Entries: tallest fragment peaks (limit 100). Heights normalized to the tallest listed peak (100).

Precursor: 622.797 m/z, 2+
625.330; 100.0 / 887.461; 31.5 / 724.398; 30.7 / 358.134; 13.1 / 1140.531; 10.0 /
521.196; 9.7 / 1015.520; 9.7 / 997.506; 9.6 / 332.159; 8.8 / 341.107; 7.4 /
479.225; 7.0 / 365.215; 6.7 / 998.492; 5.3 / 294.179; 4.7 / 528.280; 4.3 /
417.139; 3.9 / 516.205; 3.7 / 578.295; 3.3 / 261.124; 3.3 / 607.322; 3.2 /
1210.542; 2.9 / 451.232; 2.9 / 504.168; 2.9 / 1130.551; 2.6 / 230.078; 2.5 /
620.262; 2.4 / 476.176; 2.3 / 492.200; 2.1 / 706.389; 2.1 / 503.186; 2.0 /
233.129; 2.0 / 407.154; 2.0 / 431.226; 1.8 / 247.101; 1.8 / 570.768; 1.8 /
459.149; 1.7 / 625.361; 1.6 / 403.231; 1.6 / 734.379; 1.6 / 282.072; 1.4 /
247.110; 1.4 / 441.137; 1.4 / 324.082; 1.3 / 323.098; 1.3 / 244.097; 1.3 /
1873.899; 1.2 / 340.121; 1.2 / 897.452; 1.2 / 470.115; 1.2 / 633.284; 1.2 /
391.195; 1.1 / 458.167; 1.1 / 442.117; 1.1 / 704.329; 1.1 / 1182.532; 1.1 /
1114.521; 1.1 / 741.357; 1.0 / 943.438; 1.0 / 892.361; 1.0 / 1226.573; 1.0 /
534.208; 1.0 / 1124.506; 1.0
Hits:
  NDQYVPYAFK: 99%
Formula: C59H81N13O17
Explained intensity: 76%
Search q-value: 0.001
From protein: Oviduct-specific glycoprotein (OVGP1, Q28042)
Taxon: Bos taurus
Measured neutral mass: 1243.579 Da
Peptide ends: one end was not made by the enzyme
Ions assigned: b2 at 230.08, int(PY-CO) at 233.13, int(PY) at 261.12, y2 at 294.18, int(PYA) at 332.16, b3-H2O at 340.12, b3-NH3 at 341.11, b3 at 358.13, y3 at 365.22, int(QYV) at 391.20, int(DQY) at 407.15, int(VPYA) at 431.23, int(PYAF) at 479.23, b4-H2O at 503.19, b4-NH3 at 504.17, b4 at 521.20, y4 at 528.28, b5 at 620.26, y5 at 625.33, y6 at 724.40, y7 at 887.46, y8-NH3 at 998.49, y8 at 1015.52, y9 at 1130.55

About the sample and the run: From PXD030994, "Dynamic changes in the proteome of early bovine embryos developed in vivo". Organism of origin: Bos taurus. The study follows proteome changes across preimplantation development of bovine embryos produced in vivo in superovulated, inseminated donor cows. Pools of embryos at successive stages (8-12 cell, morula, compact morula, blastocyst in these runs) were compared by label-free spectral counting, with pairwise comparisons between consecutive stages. Experimental condition: strain: Holstein (donor dams); material: pooled embryos; setting: developed in vivo; time: 8-12 cell stage. Protein cleavage by trypsin. The peptides were measured on timsTOF Pro.